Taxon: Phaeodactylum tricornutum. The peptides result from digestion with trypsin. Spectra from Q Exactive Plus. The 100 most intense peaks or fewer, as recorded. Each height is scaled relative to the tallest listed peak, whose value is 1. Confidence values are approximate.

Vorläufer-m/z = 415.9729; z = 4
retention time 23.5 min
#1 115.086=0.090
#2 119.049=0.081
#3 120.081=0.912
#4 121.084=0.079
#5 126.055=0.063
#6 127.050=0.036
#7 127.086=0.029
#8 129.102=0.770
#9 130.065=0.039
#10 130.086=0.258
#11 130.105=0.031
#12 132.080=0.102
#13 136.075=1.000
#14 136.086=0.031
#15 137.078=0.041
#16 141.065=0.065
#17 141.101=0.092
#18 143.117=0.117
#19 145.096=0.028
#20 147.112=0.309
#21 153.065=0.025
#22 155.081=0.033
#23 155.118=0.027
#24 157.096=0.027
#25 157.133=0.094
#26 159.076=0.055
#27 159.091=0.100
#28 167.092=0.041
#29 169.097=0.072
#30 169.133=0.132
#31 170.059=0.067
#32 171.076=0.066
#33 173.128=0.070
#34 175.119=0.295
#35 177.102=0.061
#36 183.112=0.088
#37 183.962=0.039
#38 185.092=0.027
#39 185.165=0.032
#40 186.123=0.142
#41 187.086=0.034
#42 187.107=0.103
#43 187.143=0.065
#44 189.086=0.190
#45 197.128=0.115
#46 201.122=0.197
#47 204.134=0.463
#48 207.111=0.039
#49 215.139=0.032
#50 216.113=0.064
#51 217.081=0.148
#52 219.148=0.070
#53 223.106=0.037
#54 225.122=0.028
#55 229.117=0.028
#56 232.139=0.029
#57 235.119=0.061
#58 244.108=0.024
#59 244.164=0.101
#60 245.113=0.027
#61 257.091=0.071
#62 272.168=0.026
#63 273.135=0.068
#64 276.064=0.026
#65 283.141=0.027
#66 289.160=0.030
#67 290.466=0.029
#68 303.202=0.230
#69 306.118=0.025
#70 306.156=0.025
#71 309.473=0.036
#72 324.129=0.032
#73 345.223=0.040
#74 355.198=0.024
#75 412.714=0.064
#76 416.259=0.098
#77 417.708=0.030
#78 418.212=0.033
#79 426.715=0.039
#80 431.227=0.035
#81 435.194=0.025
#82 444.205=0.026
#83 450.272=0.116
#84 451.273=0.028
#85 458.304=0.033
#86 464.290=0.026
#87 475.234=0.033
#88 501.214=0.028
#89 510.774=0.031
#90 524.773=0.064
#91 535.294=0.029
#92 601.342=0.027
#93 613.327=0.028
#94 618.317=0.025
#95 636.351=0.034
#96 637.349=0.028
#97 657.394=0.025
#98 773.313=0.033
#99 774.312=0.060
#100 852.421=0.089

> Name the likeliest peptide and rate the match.
SETTKPHAPVYFVGK
Certainty: almost certain

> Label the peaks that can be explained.
120.081 imm(F), 121.084 imm(F) iso1, 129.102 y1-H2O, 130.086 y1-NH3, 130.105 y1-H2O iso1, 136.075 imm(Y), 137.078 imm(Y) iso1, 141.101 int(AP-CO), 147.112 y1, 157.096 int(VG), 169.097 int(AP), 169.133 int(PV-CO), 186.123 y2-H2O, 187.107 y2-NH3, 189.086 a2, 197.128 int(PV), 204.134 y2, 217.081 b2, 235.119 int(PH), 303.202 y3, 306.156 int(PHA), 417.708 b8-H2O^2, 426.715 b8^2, 431.227 int(APVY), 450.272 y4, 451.273 y4 iso1, 475.234 b9^2, 524.773 b10^2, 613.327 y5, 852.421 b8

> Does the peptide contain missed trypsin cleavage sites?
None were missed.

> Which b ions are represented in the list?
b2, b8, b9 and b10.

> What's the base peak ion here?
It is imm(Y) at m/z 136.075: the immonium ion of tyrosine.

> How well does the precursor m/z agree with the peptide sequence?
m/z (calc) = 415.9728; error = +0.3 ppm.